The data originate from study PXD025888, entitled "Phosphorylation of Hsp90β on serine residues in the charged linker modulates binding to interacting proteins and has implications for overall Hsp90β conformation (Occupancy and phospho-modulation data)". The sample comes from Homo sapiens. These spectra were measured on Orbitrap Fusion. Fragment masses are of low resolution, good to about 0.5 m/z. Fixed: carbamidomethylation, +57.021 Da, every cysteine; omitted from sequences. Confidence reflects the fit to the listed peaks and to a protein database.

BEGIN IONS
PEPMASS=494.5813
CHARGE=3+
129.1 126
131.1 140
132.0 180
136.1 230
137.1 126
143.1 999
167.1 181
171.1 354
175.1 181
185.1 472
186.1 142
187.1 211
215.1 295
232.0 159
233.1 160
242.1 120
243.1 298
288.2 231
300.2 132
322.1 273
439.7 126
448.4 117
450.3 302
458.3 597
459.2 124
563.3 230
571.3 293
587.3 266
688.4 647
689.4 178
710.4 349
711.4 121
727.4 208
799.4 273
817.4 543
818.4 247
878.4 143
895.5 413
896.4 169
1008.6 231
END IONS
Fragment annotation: 185.1 (y1), 322.1 (y2), 450.3 (y3), 563.3 (y4), 710.4 (y5), 895.5 (y7), 448.4 (y7^2+), 1008.6 (y8), 232.0 (b2), 587.3 (b5), 167.1 (y1-H2O), 878.4 (y7-NH3), 711.4 (y5 M+1), 896.4 (y7 M+1)
Candidate: ACNQLGQFLQHR[+10.0083] [0.99]
Monoisotopic mass: 1480.7233 Da | Error: -0.8 ppm | Bond coverage: 8 of 11 | Precursor neutral mass: 1480.722 Da | Stretches of unproven order: A1-C2, N3-Q4, G6-Q7